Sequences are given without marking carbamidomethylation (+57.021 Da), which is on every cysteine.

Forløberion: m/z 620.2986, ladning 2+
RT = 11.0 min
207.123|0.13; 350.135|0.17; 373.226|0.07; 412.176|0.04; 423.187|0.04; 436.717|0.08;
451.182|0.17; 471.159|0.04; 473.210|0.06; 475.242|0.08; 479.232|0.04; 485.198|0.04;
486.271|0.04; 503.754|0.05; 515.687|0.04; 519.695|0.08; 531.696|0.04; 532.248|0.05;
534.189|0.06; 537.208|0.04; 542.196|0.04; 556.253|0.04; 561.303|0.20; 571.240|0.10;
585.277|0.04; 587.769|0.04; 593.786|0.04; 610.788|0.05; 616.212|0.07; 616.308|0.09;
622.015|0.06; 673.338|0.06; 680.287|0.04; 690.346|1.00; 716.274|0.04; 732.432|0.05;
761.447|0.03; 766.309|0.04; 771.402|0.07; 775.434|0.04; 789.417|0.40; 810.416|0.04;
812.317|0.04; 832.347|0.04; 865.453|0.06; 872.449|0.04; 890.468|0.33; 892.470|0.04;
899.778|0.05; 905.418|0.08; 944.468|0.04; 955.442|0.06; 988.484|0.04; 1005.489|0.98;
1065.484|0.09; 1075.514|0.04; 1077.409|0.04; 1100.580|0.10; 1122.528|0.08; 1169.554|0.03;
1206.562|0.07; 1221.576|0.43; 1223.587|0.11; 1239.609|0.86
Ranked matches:
- AYDTVESTTPR (0.99)
Modifications: none | Backbone bonds with an ion: 7 of 10 | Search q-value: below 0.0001 | Protein: Sugar transporter SWEET1 (L914_07366, W2NHP5) | Protein positions: 217-227 | Residues whose order the peaks leave open: A1-Y2, S7-T8, T9-P10
Peak assignments: b3 = 350.135 | y3 = 373.226 | a4 = 423.187 | b4 = 451.182 | b5-H2O = 532.248 | y5 = 561.303 | y6 = 690.346 | y7-H2O = 771.402 | y7 = 789.417 | y8-H2O = 872.449 | y8 = 890.468 | y9-NH3 = 988.484 | y9 = 1005.489 | b10 = 1065.484

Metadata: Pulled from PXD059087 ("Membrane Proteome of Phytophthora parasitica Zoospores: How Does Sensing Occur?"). This sample is of Phytophthora nicotianae origin. The sample: material: zoospore flagella membrane fraction; time: zoospore stage; medium: V8 liquid medium, then 2% water agar for 7 days, zoospores released in water; extract: membrane-enriched (Mem-PER), SDS-PAGE gel band in-gel tryptic digest. Enzyme: trypsin. MS instrument: timsTOF Pro.